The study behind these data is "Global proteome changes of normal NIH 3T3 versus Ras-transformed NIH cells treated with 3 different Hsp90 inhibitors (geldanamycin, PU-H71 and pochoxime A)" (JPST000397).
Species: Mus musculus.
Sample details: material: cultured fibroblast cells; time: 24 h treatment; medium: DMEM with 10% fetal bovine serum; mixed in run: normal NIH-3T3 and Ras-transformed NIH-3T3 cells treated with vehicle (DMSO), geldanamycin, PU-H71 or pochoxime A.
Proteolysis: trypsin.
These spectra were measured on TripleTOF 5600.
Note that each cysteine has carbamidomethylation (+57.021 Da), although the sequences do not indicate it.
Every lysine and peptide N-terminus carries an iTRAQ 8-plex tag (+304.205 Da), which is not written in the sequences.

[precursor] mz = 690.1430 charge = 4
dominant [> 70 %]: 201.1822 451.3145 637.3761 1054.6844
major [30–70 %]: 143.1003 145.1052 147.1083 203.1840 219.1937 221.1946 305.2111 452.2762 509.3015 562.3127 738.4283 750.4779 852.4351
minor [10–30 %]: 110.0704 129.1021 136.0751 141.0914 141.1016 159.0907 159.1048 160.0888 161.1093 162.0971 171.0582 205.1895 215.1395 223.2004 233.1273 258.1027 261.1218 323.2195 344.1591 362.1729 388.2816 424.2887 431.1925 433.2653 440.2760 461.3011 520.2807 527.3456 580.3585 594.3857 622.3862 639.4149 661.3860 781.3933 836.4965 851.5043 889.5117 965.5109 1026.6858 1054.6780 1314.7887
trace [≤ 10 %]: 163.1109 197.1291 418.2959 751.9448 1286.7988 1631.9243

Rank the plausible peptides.
FGLKPYTSFQELTGEK, 99%

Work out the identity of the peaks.
451.3145 → y1
580.3585 → y2
637.3761 → y3
738.4283 → y4
851.5043 → y5
852.4351 → y12 2+
452.2762 → b1
509.3015 → b2
622.3862 → b3
1054.6844 → b4
1314.7887 → b6
751.9448 → b8 2+
889.5117 → b10 2+
1631.9243 → b9-H2O
424.2887 → a1
594.3857 → a3
1026.6858 → a4
1286.7988 → a6
136.0751 → imm. Y
305.2111 → intact tag

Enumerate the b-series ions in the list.
b1, b2, b3, b4, b6, b8 and b10.

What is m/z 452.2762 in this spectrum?
m/z: 452.2762 | Ion: b1 | Description: the first residue (F), charge 1+

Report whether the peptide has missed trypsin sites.
None present.

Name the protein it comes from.
Prostaglandin G/H synthase 1 (Ptgs1, P22437), residues 472 to 487.